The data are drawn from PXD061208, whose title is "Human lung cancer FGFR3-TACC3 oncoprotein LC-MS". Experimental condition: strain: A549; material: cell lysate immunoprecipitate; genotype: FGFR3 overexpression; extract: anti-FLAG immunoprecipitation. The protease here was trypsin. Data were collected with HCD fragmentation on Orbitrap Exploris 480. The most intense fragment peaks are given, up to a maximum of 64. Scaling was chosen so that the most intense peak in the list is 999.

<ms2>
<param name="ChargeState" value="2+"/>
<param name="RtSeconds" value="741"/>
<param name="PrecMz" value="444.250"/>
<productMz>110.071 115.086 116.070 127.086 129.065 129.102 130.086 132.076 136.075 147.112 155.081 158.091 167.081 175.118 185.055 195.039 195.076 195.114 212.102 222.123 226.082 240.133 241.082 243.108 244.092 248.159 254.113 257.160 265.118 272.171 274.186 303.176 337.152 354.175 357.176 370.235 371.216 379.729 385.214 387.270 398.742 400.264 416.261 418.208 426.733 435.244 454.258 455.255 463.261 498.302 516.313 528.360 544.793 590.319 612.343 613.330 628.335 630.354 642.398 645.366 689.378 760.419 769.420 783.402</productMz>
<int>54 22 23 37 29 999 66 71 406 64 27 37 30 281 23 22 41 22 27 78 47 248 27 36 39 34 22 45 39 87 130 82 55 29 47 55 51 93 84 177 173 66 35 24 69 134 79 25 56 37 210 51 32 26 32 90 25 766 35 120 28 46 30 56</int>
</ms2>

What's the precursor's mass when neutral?
Neutral mass = 2 × (m/z − 1.00728) = 886.485 Da.

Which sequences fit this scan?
{"EKNELVR": "90%", "KENIQQK": "5%"}

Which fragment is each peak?
* 630.354 = y5
* 175.118 = y1
* 240.133 = b2-18
* 516.313 = y4
* 387.270 = y3
* 435.244 = precursor-18(2+)
* 274.186 = y2
* 379.729 = y6(2+)
* 613.330 = y5-17
* 371.216 = y6-17(2+)
* 357.176 = internal NEL
* 257.160 = y2-17
* 158.091 = y1-17
* 498.302 = y4-18
* 612.343 = y5-18
* 354.175 = b3-18